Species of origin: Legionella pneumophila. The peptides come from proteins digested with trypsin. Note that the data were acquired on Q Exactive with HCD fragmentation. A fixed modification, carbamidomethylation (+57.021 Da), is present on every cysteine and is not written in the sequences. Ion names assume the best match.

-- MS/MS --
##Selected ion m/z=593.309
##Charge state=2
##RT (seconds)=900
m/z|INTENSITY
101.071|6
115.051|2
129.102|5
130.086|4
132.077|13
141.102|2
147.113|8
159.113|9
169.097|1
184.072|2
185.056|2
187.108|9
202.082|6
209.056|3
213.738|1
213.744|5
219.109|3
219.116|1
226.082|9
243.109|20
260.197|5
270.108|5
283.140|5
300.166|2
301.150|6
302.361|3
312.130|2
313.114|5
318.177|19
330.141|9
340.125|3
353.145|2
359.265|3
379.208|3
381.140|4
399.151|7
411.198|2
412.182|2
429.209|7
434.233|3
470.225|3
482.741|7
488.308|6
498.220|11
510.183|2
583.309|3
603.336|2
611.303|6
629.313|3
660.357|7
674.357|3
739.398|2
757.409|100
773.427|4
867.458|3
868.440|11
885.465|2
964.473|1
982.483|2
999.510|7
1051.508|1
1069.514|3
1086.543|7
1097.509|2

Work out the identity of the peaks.
  147.113 y1
  260.197 y2
  359.265 y3
  488.308 y4
  603.336 y5
  660.357 y6
  757.409 y7
  379.208 y7++
  885.465 y8
  999.510 y9
  1086.543 y10
  187.108 b2
  301.150 b3
  429.209 b4
  129.102 y1-H2O
  130.086 y1-NH3
  739.398 y7-H2O
  867.458 y8-H2O
  868.440 y8-NH3
  434.233 y8-H2O++
  982.483 y9-NH3
  1069.514 y10-NH3
  169.097 b2-H2O
  283.140 b3-H2O
  411.198 b4-H2O
  412.182 b4-NH3
  159.113 a2
  184.072 SN-H2O internal
  202.082 SN internal
  243.109 NQ internal
  270.108 PGD internal
  312.130 SNQ-H2O internal
  330.141 SNQ internal
  399.151 PGDE internal
  498.220 PGDEV internal
  611.303 PGDEVL internal
  101.071 imm Q

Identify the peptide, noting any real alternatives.
VSNQPGDEVLK (very strong)

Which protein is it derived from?
Sel1 repeat family protein (JBJ86_03240, A0AAN5PG60), residues 24 to 34.

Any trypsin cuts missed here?
No site was missed.

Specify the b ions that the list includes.
b2, b3 and b4.

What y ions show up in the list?
y1, y2, y3, y4, y5, y6, y7, y8, y9 and y10.